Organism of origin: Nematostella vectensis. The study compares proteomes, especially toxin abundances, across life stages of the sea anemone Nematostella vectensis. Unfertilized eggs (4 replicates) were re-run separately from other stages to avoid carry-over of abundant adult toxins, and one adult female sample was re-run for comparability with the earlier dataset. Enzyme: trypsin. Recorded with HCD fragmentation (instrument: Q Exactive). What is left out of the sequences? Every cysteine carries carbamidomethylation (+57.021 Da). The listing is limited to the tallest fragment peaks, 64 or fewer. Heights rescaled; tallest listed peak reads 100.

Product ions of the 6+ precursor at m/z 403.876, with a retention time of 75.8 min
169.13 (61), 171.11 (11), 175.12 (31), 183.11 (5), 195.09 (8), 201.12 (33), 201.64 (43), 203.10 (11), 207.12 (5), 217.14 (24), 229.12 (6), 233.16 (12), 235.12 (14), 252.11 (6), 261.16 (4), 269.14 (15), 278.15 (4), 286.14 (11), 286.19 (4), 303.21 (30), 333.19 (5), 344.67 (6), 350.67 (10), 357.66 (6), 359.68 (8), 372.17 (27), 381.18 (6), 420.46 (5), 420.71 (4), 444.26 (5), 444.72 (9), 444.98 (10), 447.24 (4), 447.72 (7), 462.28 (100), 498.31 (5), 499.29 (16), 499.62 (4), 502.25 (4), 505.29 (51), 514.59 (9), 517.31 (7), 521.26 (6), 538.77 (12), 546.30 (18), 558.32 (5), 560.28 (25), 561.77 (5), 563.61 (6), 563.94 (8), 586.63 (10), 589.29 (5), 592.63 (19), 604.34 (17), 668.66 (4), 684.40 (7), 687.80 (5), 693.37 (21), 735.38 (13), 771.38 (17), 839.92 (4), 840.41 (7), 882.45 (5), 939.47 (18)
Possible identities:
#1 LMGLDLPHGGHLTHGFMSDVKR: high
Modifications: none | Chemical formula: C106H168N32O29S2 | Intensity explained: 36% | Bond coverage: 14 of 21 | Protein: glycine hydroxymethyltransferase (NEMVEDRAFT_v1g184037, A7S060)
Annotation: 175.12 -> y1 | 201.64 -> y3(2+) | 217.14 -> a2 | 252.11 -> int(HGG) | 286.14 -> int(GLD) | 286.19 -> y2-NH3 | 303.21 -> y2 | 359.68 -> y6-NH3(2+) | 514.59 -> y14(3+) | 517.31 -> y4 | 538.77 -> y9(2+) | 560.28 -> y15(3+) | 589.29 -> y10(2+) | 592.63 -> y16(3+) | 604.34 -> y5 | 668.66 -> y18(3+) | 735.38 -> y6 | 771.38 -> y14(2+) | 839.92 -> y15(2+) | 882.45 -> y7 | 939.47 -> y8